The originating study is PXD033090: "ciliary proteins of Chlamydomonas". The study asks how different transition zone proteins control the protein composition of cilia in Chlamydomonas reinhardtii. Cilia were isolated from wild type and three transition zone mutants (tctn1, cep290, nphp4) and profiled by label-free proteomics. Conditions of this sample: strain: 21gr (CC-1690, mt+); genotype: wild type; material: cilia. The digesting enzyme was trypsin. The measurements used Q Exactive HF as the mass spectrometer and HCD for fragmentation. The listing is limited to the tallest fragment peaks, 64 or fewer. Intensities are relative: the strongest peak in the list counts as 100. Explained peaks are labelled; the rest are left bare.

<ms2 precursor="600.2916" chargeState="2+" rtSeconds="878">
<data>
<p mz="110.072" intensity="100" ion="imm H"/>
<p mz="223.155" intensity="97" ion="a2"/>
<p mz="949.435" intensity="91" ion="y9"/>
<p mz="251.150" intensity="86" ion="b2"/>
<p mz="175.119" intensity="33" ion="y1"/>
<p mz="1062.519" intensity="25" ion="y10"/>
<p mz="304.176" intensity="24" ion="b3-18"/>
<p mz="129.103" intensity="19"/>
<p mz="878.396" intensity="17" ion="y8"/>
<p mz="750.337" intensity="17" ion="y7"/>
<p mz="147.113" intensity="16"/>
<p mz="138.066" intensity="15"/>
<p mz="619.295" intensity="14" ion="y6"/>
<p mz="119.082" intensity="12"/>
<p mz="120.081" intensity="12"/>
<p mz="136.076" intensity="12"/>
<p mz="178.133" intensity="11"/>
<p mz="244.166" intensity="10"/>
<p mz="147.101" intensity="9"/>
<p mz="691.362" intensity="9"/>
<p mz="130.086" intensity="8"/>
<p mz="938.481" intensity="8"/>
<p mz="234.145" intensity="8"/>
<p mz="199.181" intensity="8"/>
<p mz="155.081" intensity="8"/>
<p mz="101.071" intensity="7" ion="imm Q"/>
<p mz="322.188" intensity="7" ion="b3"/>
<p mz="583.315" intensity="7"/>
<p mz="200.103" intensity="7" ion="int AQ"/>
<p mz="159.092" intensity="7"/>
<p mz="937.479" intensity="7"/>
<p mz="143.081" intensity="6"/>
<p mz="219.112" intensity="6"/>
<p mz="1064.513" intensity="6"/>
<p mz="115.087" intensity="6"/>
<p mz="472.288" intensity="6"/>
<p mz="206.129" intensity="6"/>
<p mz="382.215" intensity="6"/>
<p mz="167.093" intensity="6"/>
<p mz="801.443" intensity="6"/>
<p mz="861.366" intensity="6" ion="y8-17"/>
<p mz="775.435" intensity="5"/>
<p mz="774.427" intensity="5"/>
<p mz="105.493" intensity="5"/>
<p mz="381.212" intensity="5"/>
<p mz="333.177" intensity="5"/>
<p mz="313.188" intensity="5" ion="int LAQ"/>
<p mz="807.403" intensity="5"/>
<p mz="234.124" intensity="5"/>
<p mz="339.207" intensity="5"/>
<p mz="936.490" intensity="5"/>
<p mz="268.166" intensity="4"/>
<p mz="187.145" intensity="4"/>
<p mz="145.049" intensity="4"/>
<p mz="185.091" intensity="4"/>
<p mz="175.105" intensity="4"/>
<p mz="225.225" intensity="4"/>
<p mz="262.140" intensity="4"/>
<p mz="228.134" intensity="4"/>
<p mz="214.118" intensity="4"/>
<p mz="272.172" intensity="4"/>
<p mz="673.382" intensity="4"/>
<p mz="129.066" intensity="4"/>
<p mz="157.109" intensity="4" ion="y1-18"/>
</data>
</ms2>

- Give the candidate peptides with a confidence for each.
    HLAQMGGC(+57.02)GIR (very strong)

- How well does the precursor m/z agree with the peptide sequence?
  Calculation gives m/z 600.2922, hence an error of -1.1 ppm.

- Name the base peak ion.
  At m/z 110.072 the ion is imm H, which denotes the immonium ion of histidine.

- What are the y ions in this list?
  y1, y6, y7, y8, y9 and y10.